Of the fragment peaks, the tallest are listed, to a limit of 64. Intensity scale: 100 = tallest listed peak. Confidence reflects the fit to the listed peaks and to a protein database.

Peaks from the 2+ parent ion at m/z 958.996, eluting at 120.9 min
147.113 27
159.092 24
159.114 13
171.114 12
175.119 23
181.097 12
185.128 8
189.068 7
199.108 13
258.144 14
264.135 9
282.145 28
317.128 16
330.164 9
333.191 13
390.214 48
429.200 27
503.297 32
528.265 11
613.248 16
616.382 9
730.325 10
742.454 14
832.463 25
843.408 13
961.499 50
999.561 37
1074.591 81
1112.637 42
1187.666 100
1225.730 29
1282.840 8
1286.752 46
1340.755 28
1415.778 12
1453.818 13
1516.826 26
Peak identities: 147.113 [y1+ +K]; 333.191 [y2+ +W]; 390.214 [y3+ +G]; 503.297 [y4+ +L]; 616.382 [y5+ +I]; 832.463 [y7+ +ES]; 961.499 [y8+ +E]; 1074.591 [y9+ +L]; 1187.666 [y10+ +L]; 1415.778 [y12+ +EV]; 1516.826 [y13+ +T]; 730.325 [b7+]; 843.408 [b8+ +L]; 613.248 [b6-H2O+]; 171.114 [int(LG)]; 181.097 [int(PT-H2O)]; 199.108 [int(PT)]; 330.164 [int(TEV)]; 429.200 [int(PTTE)]; 528.265 [int(PTTEV)]; 159.092 [immonium W]
Peptide: DSPTTEVLLEESILGWK [high]
Molecular formula: C86H137N19O30; Bonds covered: 11 of 16; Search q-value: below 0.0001; Protein: Carbamoyl phosphate synthase large chain (carB, A0AAJ5VEA5); Protein positions: 198-214
Probably mixed in: GMQFLDLIQEGNLGLIR (2+), giving 175.119 [y1+]; 189.068 [b2+]; 317.128 [b3+]; 742.454 [y7+]; 999.561 [y9+]; 1112.637 [y10+]; 1225.730 [y11+]; 1340.755 [y12+]

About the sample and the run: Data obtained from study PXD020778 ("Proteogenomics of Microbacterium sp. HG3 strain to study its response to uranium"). Species sampled: Microbacterium sp. For digestion, trypsin was used. For these measurements the instrument was Q Exactive HF.